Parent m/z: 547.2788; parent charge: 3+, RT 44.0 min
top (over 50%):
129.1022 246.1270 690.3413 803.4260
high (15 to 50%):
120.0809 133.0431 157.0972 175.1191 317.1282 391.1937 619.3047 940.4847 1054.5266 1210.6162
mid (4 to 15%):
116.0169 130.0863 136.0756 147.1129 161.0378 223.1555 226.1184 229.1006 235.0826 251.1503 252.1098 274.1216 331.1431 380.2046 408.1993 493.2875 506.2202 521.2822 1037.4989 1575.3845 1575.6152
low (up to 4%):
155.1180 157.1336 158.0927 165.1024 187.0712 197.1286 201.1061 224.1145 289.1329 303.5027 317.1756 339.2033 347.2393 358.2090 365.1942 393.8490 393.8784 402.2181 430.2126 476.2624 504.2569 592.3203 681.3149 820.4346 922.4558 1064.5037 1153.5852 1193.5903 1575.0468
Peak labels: 175.1191 -> y1, 391.1937 -> y3, 506.2202 -> y4, 619.3047 -> y5, 690.3413 -> y6, 803.4260 -> y7, 402.2181 -> y7(2+), 940.4847 -> y8, 1054.5266 -> y9, 1210.6162 -> y11, 157.0972 -> b2, 317.1282 -> b3, 430.2126 -> b4, 158.0927 -> y1-17, 1037.4989 -> y9-17, 1193.5903 -> y11-17, 129.1022 -> a2, 289.1329 -> a3, 223.1555 -> HL-28 internal, 224.1145 -> NH-28 internal, 246.1270 -> C(+57.02)I-28 internal, 251.1503 -> HL internal, 252.1098 -> NH internal, 274.1216 -> C(+57.02)I internal, 331.1431 -> C(+57.02)IG internal, 365.1942 -> NHL internal, 408.1993 -> GVNH internal, 133.0431 -> imm(C(cam))
First choice: GVC(+57.02)IGVNHLALDSER (prob. 99%)
Mass error: -0.1 ppm | Share of listed intensity explained: 78% | Backbone bonds with an ion: 11 of 14 | Source protein: SH3_10 domain-containing protein (A0A5K4F489) | Location: 19-33

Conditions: The sample was sourced from Schistosoma mansoni. Experimental condition: material: esophageal fragment; time: adult, 45 days after mouse infection. Protein digestion was performed with trypsin.